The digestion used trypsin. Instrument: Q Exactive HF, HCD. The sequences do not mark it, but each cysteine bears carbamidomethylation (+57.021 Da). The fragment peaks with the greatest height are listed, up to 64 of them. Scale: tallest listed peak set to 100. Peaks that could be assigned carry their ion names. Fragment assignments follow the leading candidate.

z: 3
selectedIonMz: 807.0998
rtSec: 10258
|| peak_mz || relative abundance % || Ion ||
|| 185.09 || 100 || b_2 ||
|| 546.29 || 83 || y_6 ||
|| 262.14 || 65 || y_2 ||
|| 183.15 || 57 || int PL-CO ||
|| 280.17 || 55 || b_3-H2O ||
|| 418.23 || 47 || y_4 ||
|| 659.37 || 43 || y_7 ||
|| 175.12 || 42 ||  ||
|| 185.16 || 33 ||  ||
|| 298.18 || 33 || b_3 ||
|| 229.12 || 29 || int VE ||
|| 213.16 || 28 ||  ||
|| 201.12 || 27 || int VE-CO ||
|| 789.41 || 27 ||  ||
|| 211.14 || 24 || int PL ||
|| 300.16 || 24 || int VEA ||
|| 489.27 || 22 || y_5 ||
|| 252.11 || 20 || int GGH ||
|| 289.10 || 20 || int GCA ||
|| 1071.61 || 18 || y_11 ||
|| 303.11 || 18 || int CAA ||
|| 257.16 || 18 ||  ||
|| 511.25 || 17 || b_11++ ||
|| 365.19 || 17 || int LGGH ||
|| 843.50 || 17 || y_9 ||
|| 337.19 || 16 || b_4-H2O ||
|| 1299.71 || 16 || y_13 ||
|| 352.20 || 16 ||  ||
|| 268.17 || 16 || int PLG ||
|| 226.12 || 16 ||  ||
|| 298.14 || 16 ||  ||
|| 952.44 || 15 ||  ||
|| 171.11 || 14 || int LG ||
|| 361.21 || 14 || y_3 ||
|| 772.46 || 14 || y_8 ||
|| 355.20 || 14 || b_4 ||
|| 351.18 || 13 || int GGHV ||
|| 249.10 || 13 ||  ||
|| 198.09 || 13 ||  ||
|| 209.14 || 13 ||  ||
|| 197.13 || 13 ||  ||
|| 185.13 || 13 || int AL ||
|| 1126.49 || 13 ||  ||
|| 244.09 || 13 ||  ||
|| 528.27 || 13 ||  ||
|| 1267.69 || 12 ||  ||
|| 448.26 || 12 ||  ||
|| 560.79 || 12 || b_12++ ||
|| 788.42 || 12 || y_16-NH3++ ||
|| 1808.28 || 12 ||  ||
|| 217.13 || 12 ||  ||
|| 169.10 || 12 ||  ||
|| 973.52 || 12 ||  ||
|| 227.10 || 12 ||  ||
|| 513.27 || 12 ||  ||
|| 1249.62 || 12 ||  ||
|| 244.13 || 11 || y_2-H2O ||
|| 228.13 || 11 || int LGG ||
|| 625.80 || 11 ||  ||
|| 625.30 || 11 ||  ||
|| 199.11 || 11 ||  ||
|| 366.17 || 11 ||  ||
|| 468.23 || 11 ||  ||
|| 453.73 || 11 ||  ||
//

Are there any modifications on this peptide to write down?
Nope.

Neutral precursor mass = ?
2418.278 Da, where the mass equals 3 times (m/z − 1.00728).

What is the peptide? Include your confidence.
{"SPLGCAALGGHVEVVEALLGAGVDK": "99%"}

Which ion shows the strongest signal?
For m/z 185.09, the assignment is b_2: the first 2 residues (SP), charge 1+.

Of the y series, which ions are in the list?
y2, y3, y4, y5, y6, y7, y8, y9, y11 and y13.